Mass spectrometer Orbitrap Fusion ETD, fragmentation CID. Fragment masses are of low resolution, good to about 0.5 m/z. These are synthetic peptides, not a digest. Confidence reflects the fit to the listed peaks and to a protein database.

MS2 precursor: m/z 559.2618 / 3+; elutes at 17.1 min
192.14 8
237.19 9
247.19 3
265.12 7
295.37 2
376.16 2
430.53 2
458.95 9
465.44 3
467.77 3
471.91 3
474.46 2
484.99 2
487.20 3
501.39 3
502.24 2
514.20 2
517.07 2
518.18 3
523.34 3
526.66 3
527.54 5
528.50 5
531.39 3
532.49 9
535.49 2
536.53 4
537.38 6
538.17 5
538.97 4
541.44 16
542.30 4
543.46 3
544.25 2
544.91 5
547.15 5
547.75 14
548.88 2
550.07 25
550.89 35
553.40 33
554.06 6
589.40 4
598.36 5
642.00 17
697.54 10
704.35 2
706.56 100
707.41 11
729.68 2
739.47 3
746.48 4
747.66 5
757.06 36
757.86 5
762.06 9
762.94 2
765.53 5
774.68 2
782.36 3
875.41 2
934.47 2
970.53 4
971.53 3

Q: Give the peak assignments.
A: a2 at 237.19; b2 at 265.12; b3-H2O at 376.16; y4 at 518.18; prec-H2O³⁺ at 553.40; y10²⁺ at 598.36; y11²⁺ at 642.00; y12-H2O²⁺ at 697.54; y6 at 704.35; y12²⁺ at 706.56; y13²⁺ at 757.06; b13²⁺ at 765.53

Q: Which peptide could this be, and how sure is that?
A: YTESARYTDAHYAK
Posterior probability: 0.99

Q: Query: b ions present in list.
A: b2 and b13.

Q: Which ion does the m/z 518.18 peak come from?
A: mz=518.18; ion=y4; description=the last 4 residues (HYAK), charge 1+